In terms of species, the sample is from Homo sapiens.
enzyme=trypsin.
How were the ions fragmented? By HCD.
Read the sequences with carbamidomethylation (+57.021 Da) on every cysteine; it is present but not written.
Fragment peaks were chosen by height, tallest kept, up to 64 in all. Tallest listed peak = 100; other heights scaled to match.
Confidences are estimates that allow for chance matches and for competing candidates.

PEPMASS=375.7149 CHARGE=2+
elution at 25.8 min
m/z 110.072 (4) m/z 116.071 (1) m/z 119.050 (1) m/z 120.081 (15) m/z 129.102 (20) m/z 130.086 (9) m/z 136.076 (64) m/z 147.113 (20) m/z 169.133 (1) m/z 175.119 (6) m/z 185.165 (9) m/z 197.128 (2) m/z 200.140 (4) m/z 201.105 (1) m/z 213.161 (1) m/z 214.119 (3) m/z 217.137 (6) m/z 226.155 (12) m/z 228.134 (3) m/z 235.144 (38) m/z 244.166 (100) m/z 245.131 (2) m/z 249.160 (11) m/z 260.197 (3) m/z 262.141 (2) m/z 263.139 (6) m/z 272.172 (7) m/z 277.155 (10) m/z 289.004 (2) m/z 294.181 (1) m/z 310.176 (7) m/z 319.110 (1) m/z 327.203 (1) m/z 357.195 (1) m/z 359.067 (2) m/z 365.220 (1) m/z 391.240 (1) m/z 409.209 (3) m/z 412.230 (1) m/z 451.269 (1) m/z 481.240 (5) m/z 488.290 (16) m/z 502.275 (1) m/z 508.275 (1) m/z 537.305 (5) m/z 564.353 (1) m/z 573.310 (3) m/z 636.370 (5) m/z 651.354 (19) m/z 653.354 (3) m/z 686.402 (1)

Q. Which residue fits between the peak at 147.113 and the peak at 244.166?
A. With a residue mass of 97.053, proline (P) matches the gap of 97.053.

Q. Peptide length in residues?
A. Residue count: 6.

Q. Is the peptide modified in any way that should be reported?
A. Negative.

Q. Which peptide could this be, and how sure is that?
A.
  VYIMPK (confidence 0.85)

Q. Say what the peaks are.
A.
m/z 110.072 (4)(?) m/z 116.071 (1)(?) m/z 119.050 (1)(?) m/z 120.081 (15)(?) m/z 129.102 (20)(y1-H2O+) m/z 130.086 (9)(y1-NH3+) m/z 136.076 (64)(immonium Y) m/z 147.113 (20)(y1+) m/z 169.133 (1)(?) m/z 175.119 (6)(?) m/z 185.165 (9)(?) m/z 197.128 (2)(?) m/z 200.140 (4)(?) m/z 201.105 (1)(?) m/z 213.161 (1)(?) m/z 214.119 (3)(?) m/z 217.137 (6)(?) m/z 226.155 (12)(y2-H2O+) m/z 228.134 (3)(?) m/z 235.144 (38)(a2+) m/z 244.166 (100)(y2+) m/z 245.131 (2)(b2-H2O+) m/z 249.160 (11)(internal-YI-CO) m/z 260.197 (3)(?) m/z 262.141 (2)(?) m/z 263.139 (6)(b2+) m/z 272.172 (7)(?) m/z 277.155 (10)(internal-YI) m/z 289.004 (2)(?) m/z 294.181 (1)(?) m/z 310.176 (7)(?) m/z 319.110 (1)(?) m/z 327.203 (1)(?) m/z 357.195 (1)(y3-H2O+) m/z 359.067 (2)(?) m/z 365.220 (1)(?) m/z 391.240 (1)(?) m/z 409.209 (3)(?) m/z 412.230 (1)(?) m/z 451.269 (1)(?) m/z 481.240 (5)(?) m/z 488.290 (16)(y4+) m/z 502.275 (1)(?) m/z 508.275 (1)(?) m/z 537.305 (5)(?) m/z 564.353 (1)(?) m/z 573.310 (3)(?) m/z 636.370 (5)(?) m/z 651.354 (19)(y5+) m/z 653.354 (3)(?) m/z 686.402 (1)(?)

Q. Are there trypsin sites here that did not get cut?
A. Missed cleavages: none.

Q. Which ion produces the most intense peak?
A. The annotation at m/z 244.166 is y2+, which stands for the last 2 residues (PK), charge 1+.

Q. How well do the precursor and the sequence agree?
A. Against the calculated m/z of 375.7146, the error is +0.9 ppm.